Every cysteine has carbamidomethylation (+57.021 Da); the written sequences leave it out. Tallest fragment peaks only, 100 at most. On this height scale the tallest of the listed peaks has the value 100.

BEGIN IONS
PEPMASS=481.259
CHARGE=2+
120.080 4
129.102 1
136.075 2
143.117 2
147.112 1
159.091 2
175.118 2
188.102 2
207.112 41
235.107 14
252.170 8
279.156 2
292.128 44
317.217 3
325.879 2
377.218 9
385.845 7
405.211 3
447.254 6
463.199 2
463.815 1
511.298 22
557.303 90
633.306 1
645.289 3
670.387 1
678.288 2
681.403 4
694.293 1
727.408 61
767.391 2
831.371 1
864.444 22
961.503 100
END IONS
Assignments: precursor at 961.503; y5 at 557.303; y7 at 727.408; b3 at 292.128; a2 at 207.112; b2 at 235.107; a4 at 377.218; F immonium at 120.080; b4 at 405.211; y1 at 175.118; y5++ at 279.156; y6 at 670.387
First choice: SFGLPS(+27.99)IGR
Probability correct: 0.85
Alternatives: -
PTMs: formylation on S6 | Molecular formula: C43H68N12O13 | Theoretical neutral mass: 960.5029 Da | Matched intensity: 79% | Backbone bonds with an ion: 4 of 8 | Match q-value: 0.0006 | Species: Mus musculus

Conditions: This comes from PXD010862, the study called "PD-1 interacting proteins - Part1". Species sampled: Mus musculus. Sample details: material: CD4+ effector T cells; extract: Strep-Tactin affinity purification of PD-1 complexes. Proteins were cut into peptides with trypsin. Mass spectrometer used: Orbitrap Fusion Lumos. Fragment peaks have been charge-reduced to 1+ wherever their charge could be determined.